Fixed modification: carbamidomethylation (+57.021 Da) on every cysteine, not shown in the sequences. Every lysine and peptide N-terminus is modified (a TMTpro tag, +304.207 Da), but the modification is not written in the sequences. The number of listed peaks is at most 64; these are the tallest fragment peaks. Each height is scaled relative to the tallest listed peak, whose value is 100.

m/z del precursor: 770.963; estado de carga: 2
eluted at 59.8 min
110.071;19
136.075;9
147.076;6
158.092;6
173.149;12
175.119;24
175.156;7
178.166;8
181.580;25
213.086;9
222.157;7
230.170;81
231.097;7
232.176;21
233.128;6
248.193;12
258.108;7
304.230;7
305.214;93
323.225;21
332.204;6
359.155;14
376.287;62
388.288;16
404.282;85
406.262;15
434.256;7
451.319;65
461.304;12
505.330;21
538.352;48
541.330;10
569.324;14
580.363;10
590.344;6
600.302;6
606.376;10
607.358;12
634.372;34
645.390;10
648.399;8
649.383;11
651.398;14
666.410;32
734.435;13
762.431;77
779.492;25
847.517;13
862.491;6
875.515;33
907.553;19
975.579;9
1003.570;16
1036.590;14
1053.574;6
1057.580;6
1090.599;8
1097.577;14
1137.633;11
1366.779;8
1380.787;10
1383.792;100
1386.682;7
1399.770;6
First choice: VTEQLQSK, 0.99
Chemical formula: C55[13C]14H119N13[15N]4O21; Theoretical neutral mass: 1539.9118 Da; Share of listed intensity explained: 58%; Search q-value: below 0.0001; Species: Mus musculus; Precursor neutral mass: 1539.911 Da; Stretches of unproven order: none
Peak assignments: intact tag 305.21, b1 404.28, b4 762.43, y1 451.32, a1 376.29, y2 538.35, b3 634.37, b5 875.52, y3 666.41, y4 779.49, b2 505.33, y5 907.55, b6 1003.57, y7++ 569.32, y6 1036.59, int(TEQ) 359.16, a4 734.44, a5 847.52, y3-NH3 649.38, y7 1137.63, a3 606.38, a6 975.58, int(TE-H2O) 213.09, b7 1090.60, y3-H2O 648.40, int(EQ) 258.11, int(TE) 231.10

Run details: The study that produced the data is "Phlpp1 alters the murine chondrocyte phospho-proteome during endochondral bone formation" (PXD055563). Sample: Mus musculus. Conditions of this sample: material: chondrocytes; extract: total protein (unenriched); fraction: 06. The peptides come from proteins digested with trypsin. Tandem mass spectra were obtained on Orbitrap Fusion Lumos.